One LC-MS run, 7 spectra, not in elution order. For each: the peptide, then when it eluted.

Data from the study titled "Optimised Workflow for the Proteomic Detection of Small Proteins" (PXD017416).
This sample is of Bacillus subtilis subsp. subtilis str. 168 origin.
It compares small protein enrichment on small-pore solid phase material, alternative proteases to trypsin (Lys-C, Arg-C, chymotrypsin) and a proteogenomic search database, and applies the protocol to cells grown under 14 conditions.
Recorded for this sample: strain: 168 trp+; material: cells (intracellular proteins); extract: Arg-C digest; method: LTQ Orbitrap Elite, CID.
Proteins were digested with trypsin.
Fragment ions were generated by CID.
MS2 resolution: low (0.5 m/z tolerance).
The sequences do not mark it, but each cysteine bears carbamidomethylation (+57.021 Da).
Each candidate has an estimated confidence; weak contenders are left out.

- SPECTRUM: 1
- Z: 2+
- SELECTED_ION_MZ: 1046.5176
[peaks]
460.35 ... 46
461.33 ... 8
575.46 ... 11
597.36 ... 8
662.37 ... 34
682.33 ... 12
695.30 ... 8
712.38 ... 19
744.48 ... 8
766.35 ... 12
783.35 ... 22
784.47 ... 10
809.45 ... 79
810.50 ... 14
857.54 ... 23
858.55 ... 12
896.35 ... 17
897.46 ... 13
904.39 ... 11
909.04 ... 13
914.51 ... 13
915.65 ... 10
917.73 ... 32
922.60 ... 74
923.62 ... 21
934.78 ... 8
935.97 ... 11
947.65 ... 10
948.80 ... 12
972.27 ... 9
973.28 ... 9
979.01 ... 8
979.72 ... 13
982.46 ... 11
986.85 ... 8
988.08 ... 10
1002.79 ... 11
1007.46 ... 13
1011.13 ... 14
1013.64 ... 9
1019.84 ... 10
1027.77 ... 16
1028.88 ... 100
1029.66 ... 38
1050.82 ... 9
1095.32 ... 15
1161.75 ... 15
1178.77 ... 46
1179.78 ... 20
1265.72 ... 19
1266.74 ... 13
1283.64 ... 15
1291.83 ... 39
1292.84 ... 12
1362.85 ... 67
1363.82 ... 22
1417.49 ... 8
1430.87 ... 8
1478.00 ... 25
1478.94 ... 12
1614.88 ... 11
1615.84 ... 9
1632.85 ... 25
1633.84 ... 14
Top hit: EENNQDALQKLFSDIATR
Probability correct: 99%
Runners-up: none
Assigned peaks: y4 at 460.35 | y4 M+1 at 461.33 | y5 at 575.46 | b5-H2O at 597.36 | y6 at 662.37 | b6-H2O at 712.38 | b7-H2O at 783.35 | b7-H2O M+1 at 784.47 | y7 at 809.45 | y7 M+1 at 810.50 | b8-H2O at 896.35 | b8 at 914.51 | y16^2 at 917.73 | y8 at 922.60 | y8 M+1 at 923.62 | y9 at 1050.82 | y10-NH3 at 1161.75 | y10 at 1178.77 | y10 M+1 at 1179.78 | b11-H2O at 1265.72 | b11-H2O M+1 at 1266.74 | b11 at 1283.64 | y11 at 1291.83 | y11 M+1 at 1292.84 | y12 at 1362.85 | y12 M+1 at 1363.82 | b12 at 1430.87 | y13 at 1478.00 | y13 M+1 at 1478.94 | b14-H2O at 1614.88 | b14 at 1632.85 | b14 M+1 at 1633.84
RT (min): 54.3

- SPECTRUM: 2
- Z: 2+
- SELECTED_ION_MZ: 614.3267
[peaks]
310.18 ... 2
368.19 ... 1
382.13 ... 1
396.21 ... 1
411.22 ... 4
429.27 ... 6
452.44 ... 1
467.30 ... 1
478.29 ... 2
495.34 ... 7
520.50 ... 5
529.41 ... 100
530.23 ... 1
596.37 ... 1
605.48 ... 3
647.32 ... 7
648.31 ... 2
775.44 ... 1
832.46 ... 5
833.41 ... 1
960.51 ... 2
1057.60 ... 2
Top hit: GLPGAGKGTQGER
Probability correct: 99%
Runners-up: none
Assigned peaks: b5 at 396.21 | y11-H2O^2 at 520.50 | y11^2 at 529.41 | parent-H2O^2 at 605.48 | y6 at 647.32 | y6 M+1 at 648.31 | y8 at 832.46 | y8 M+1 at 833.41
RT (min): 9.8

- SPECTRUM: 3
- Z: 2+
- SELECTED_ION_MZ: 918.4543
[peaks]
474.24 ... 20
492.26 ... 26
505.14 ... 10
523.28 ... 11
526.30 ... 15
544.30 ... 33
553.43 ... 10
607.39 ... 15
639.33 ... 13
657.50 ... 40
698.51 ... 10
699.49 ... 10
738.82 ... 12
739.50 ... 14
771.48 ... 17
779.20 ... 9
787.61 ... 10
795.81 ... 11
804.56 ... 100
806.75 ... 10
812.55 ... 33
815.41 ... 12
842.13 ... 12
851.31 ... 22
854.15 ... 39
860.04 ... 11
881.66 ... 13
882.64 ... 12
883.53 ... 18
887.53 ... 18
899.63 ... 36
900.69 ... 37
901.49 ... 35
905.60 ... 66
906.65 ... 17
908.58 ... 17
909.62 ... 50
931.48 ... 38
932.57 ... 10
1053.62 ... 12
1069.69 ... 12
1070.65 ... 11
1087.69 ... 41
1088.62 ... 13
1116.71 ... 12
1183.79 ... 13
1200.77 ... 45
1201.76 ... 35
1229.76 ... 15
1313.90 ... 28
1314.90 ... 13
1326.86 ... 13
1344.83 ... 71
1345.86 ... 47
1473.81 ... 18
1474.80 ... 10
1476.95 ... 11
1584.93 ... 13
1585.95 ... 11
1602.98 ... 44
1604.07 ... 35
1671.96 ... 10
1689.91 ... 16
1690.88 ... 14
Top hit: EVMYIIRPNIDEESK
Probability correct: 99%
Runners-up: none
Assigned peaks: y4-H2O at 474.24 | y4 at 492.26 | b4 at 523.28 | y9^2 at 544.30 | y5 at 607.39 | y11^2 at 657.50 | y13^2 at 804.56 | y14^2 at 854.15 | b7-H2O at 887.53 | b7 at 905.60 | b7 M+1 at 906.65 | parent-H2O^2 at 909.62 | y8 at 931.48 | y8 M+1 at 932.57 | y9-H2O at 1069.69 | y9 at 1087.69 | y9 M+1 at 1088.62 | b9 at 1116.71 | y10 at 1200.77 | y10 M+1 at 1201.76 | b10 at 1229.76 | y11 at 1313.90 | y11 M+1 at 1314.90 | b11-H2O at 1326.86 | b11 at 1344.83 | b11 M+1 at 1345.86 | b12 at 1473.81 | b12 M+1 at 1474.80 | y12 at 1476.95 | b13-H2O at 1584.93 | b13-H2O M+1 at 1585.95 | b13 at 1602.98 | b13 M+1 at 1604.07 | b14-H2O at 1671.96 | b14 at 1689.91 | b14 M+1 at 1690.88
RT (min): 37.7

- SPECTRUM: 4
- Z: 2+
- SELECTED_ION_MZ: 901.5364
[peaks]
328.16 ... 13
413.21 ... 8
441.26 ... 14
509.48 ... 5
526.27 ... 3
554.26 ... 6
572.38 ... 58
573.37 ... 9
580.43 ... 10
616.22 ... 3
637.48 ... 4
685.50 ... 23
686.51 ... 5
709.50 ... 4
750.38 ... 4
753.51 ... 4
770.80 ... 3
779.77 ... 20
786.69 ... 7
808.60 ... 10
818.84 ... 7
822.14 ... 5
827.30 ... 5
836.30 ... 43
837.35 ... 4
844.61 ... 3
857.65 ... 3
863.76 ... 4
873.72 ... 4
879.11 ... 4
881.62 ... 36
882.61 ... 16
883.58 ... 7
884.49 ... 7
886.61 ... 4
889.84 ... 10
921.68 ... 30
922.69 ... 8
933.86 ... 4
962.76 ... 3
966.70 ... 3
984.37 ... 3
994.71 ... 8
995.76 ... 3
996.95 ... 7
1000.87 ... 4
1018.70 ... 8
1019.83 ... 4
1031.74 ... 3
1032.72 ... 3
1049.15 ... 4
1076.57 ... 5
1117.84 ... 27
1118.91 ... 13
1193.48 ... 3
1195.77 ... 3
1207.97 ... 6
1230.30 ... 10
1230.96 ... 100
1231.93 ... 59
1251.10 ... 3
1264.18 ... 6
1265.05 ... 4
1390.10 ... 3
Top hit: LVEAGPKILPVLPDDLI
Probability correct: 99%
Runners-up: none
Assigned peaks: b4 at 413.21 | y5 at 572.38 | y5 M+1 at 573.37 | y6 at 685.50 | y6 M+1 at 686.51 | b15^2 at 779.77 | b8 at 808.60 | b16^2 or y16-H2O^2 at 836.30 | y8 at 881.62 | y8 M+1 at 882.61 | b9 at 921.68 | b9 M+1 at 922.69 | y9 at 994.71 | y9 M+1 at 995.76 | b10-H2O at 1000.87 | b10 at 1018.70 | b10 M+1 at 1019.83 | b11 at 1117.84 | b11 M+1 at 1118.91 | b12 at 1230.96 | b12 M+1 at 1231.93
RT (min): 61.6

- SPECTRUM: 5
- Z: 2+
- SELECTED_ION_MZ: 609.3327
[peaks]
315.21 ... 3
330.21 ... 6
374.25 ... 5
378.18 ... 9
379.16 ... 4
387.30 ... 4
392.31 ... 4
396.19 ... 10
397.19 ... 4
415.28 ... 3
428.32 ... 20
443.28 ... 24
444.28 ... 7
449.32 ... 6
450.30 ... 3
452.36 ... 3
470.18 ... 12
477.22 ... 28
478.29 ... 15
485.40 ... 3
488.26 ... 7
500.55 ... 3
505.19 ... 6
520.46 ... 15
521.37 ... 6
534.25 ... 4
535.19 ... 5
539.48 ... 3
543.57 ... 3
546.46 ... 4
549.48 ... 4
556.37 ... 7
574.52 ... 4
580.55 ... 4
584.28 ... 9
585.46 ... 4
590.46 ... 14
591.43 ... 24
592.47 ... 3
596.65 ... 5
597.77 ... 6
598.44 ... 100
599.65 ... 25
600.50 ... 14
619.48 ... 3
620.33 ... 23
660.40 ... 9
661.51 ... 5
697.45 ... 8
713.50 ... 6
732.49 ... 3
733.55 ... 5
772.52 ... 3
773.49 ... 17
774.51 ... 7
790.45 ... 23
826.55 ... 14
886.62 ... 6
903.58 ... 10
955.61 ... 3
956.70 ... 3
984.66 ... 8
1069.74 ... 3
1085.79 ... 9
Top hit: SKVIGIDLGTTN
Probability correct: 90%
Runners-up: none
Assigned peaks: b3 at 315.21 | y4-H2O at 374.25 | y4 at 392.31 | b4 at 428.32 | b5 at 485.40 | y5-NH3 at 488.26 | y5 at 505.19 | b6 at 598.44 | y6 at 620.33 | b7 at 713.50 | y7 at 733.55 | y8-H2O at 772.52 | y8-NH3 at 773.49 | y8-NH3 M+1 at 774.51 | y8 at 790.45 | b8 at 826.55 | y9 at 903.58 | b11 at 1085.79
RT (min): 37.6

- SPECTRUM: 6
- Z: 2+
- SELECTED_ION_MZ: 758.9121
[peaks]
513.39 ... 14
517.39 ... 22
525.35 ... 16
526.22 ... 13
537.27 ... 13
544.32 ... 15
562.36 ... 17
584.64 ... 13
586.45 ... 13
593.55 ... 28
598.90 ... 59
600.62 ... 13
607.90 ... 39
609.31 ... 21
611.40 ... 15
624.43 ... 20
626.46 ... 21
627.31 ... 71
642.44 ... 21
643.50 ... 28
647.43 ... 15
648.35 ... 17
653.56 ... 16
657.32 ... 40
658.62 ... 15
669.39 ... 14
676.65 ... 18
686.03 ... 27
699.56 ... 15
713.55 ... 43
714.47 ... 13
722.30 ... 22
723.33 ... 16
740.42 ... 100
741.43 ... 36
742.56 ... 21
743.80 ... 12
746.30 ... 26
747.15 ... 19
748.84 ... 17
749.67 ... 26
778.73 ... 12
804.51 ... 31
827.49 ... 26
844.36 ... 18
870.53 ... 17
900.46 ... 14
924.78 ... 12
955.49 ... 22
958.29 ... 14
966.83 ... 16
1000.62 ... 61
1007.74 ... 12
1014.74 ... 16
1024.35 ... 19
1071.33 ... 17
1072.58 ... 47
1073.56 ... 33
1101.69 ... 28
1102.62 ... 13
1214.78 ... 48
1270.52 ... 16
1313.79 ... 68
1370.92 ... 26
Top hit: AEITFKGGPVTLVGQ
Probability correct: 90%
Runners-up: none
Assigned peaks: y5 at 517.39 | b5-H2O at 544.32 | b5 at 562.36 | b12^2 at 607.90 | y7 at 713.55 | y7 M+1 at 714.47 | b8 at 804.51 | y9 at 827.49 | y10 at 955.49 | b10 at 1000.62 | b11 at 1101.69 | b12 at 1214.78 | b13 at 1313.79 | b14 at 1370.92
RT (min): 42.2

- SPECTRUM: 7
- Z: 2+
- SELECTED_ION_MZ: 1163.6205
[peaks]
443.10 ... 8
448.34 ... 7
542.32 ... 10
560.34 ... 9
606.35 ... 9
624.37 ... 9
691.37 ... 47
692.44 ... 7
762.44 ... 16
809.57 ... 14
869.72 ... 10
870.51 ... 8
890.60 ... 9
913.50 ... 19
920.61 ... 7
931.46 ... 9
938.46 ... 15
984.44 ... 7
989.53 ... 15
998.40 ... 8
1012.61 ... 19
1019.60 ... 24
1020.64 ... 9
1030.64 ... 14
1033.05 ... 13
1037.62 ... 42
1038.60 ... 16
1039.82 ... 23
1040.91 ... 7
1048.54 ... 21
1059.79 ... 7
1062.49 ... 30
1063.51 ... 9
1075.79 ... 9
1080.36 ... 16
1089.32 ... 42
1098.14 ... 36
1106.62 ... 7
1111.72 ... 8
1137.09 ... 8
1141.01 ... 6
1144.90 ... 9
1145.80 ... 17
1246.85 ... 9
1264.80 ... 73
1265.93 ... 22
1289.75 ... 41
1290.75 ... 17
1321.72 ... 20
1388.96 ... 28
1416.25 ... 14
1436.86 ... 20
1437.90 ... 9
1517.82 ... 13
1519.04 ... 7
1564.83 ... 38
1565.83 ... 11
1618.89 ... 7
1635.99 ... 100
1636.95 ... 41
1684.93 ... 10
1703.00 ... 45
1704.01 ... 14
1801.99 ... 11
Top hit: GGPVTLVGQEVKVGDQAPDFTVL
Probability correct: 99%
Runners-up: none
Assigned peaks: b7-H2O at 606.35 | b7 at 624.37 | y6 at 691.37 | y6 M+1 at 692.44 | y7 at 762.44 | b9 at 809.57 | y8 at 890.60 | b10-H2O at 920.61 | b10 at 938.46 | b11-H2O at 1019.60 | b11 at 1037.62 | b11 M+1 at 1038.60 | y10 at 1062.49 | y10 M+1 at 1063.51 | b22^2 at 1098.14 | y21^2 at 1106.62 | b13-H2O at 1246.85 | b13 at 1264.80 | b13 M+1 at 1265.93 | y12 at 1289.75 | y12 M+1 at 1290.75 | b14 at 1321.72 | y13 at 1388.96 | b15 at 1436.86 | b15 M+1 at 1437.90 | y14 at 1517.82 | b16 at 1564.83 | b16 M+1 at 1565.83 | b17-NH3 at 1618.89 | b17 at 1635.99 | b17 M+1 at 1636.95 | y16-H2O at 1684.93 | y16 at 1703.00 | y16 M+1 at 1704.01 | y17 at 1801.99
RT (min): 53.7